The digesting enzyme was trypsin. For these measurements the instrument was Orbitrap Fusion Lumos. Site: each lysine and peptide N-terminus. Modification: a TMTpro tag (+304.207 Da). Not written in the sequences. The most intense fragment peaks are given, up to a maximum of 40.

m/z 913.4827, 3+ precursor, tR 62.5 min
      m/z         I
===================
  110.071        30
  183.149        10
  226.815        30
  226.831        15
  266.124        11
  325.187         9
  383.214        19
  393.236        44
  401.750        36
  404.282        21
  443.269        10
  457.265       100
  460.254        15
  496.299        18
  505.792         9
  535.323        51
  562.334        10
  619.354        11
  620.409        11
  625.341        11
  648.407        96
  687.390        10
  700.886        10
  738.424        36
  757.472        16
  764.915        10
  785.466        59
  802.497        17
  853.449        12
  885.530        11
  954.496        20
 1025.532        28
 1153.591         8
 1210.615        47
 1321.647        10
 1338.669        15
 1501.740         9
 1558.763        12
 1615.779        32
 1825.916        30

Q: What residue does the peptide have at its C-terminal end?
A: R, that is, arginine.

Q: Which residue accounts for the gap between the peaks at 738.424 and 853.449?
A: The gap equals 115.025 and corresponds to aspartate (D), which has a residue mass of 115.027.

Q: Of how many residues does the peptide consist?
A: Peptide length = 22 residues.

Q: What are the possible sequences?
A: VMIHQPLGGYQGQATDIEIHAR (0.99)

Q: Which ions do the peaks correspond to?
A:
110.071 → immonium H
266.124 → int. HQ
325.187 → int. PLGG
383.214 → y3
393.236 → b4 2+
404.282 → b1
457.265 → b5 2+
496.299 → y4
505.792 → b6 2+
535.323 → b2
562.334 → b7 2+
619.354 → b9 2+
620.409 → a3
625.341 → y5
648.407 → b3
700.886 → b10 2+
738.424 → y6
757.472 → a4
764.915 → b11 2+
785.466 → b4
853.449 → y7
954.496 → y8
1025.532 → y9
1153.591 → y10
1210.615 → y11
1321.647 → y12-NH3
1338.669 → y12
1501.740 → y13
1558.763 → y14
1615.779 → y15
1825.916 → y17

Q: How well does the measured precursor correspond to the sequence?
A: The theoretical value, m/z 913.4838, yields a relative error of -1.2 ppm.

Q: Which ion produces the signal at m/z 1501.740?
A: m/z 1501.740 is y13: the last 13 residues (YQGQATDIEIHAR), charge 1+.

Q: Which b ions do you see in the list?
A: b1, b2, b3, b4, b5, b6, b7, b9, b10 and b11.

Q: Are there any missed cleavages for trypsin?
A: Missed sites: 0.